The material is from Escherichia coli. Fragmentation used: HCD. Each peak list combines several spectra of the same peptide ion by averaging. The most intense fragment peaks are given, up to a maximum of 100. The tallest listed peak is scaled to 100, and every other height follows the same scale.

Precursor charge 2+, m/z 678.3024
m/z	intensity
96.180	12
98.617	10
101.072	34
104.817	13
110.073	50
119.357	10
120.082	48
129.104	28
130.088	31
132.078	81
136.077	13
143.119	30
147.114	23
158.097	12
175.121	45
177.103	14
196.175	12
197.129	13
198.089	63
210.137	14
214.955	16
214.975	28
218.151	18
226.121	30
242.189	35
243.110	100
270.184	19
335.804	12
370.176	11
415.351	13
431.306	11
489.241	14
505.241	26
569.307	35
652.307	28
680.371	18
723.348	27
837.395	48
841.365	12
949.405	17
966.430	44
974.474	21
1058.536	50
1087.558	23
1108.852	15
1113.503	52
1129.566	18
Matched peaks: y1+ 175.121, y4+ 505.241, y5+ 652.307, y6+ 723.348, y7+ 837.395, y8+ 966.430, y9+ 1113.503, b2+ 243.110, y1-NH3+ 158.097, y8-NH3+ 949.405, imm Q 101.072, imm F 120.082
Best candidate: [Carbamidomethyl]-GQFENAFNSER (99%)
Modifications: carbamidomethylation on the N-terminus
Elemental formula: C57H82N18O21
Cleavages seen: 7 of 10
From protein: Periplasmic chaperone PpiD (ppiD, P0ADY1)
Species: Escherichia coli
Order taken from the database: G1-Q2, N8-E10